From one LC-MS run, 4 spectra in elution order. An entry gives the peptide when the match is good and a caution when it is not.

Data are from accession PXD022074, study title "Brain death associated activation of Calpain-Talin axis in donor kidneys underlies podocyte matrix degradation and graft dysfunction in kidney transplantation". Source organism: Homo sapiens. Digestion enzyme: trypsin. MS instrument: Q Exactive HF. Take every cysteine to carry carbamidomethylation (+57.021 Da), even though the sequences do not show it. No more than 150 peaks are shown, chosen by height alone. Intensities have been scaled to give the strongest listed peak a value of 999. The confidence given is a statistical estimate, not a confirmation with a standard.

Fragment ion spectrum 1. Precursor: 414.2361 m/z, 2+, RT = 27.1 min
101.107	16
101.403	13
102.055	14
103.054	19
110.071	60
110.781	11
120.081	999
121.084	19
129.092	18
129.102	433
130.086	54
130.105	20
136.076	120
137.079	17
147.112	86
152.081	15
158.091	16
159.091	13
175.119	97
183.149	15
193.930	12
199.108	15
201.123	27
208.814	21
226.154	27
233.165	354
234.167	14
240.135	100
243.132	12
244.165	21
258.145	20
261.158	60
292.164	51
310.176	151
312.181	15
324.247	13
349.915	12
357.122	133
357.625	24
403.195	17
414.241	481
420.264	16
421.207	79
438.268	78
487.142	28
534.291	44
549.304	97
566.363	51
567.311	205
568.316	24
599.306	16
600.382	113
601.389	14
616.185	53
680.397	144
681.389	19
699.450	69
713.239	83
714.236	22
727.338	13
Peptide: FLPPEPK - tentative, 55%
Marked peaks: Imm-K (101.107), Imm-E (102.055), Imm-F (120.081), Imm-F 13C (121.084), y1-H2O (129.102), y1-NH3 (130.086), y1-H2O 13C (130.105), y1 (147.112), y2-H2O (226.154), a2 (233.165), a2 13C (234.167), y2 (244.165), b2 (261.158), int(PPEP) (421.207), y5-H2O (549.304), y5 (567.311), y5 13C (568.316), y6 (680.397)

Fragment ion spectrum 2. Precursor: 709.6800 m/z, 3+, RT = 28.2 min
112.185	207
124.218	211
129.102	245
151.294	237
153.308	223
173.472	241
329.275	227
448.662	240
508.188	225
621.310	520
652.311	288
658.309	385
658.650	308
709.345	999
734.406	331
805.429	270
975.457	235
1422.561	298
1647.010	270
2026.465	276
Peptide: no peptide assigned

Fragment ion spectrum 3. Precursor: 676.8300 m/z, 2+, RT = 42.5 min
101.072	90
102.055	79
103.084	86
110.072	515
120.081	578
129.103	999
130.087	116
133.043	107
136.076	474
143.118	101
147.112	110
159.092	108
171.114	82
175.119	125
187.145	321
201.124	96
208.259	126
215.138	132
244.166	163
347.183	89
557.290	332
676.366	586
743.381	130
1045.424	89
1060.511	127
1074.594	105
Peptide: no confident match

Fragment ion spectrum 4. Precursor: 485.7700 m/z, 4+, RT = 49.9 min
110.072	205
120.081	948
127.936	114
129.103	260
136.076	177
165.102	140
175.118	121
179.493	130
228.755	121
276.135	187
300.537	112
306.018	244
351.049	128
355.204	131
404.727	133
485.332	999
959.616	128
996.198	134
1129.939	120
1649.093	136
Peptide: unidentified